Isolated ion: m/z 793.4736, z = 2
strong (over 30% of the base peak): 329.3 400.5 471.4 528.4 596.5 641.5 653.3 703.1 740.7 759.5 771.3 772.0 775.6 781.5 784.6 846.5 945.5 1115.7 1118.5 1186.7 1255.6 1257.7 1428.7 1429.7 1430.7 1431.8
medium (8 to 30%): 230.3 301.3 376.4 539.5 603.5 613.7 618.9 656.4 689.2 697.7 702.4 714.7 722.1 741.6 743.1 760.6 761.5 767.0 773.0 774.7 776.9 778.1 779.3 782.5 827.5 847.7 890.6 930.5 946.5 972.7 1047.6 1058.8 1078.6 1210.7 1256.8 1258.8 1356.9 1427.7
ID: [TMT6plex]-VAAGIVSYGYK[TMT6plex]
ID confidence: firm
Alternatives: n/a
Modified residues: a TMT 6/10/11-plex tag on the N-terminus and a TMT 6/10/11-plex tag on K11; Bonds covered: 10 of 10; Protein match: Granzyme B(G,H) (Gzmb, P04187); Location: 212-222; Organism: Mus musculus; Precursor neutral mass: 1584.933 Da
Fragment annotation:
376.4 y1
539.5 y2
596.5 y3
759.5 y4
846.5 y5
945.5 y6
1058.8 y7
1115.7 y8
1186.7 y9
1257.7 y10
329.3 b1
400.5 b2
471.4 b3
528.4 b4
641.5 b5
740.7 b6
827.5 b7
1047.6 b9
1210.7 b10
972.7 b8-H2O
301.3 a1
784.6 precursor-H2O^2
741.6 b6 13C
760.6 y4 13C
847.7 y5 13C
946.5 y6 13C
1258.8 y10 13C

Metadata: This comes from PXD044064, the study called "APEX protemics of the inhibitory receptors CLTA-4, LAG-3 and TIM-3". The origin of the sample is Mus musculus. The sample: strain: CL4 TCR transgenic BALB/c; material: CD8+ cytotoxic T cells; medium: IL-2 medium; extract: streptavidin pull-down of APEX2 biotinylated proteins. Protease used: trypsin. Which instrument and fragmentation? Orbitrap Fusion and CID. Fragment tolerance: 0.5 m/z.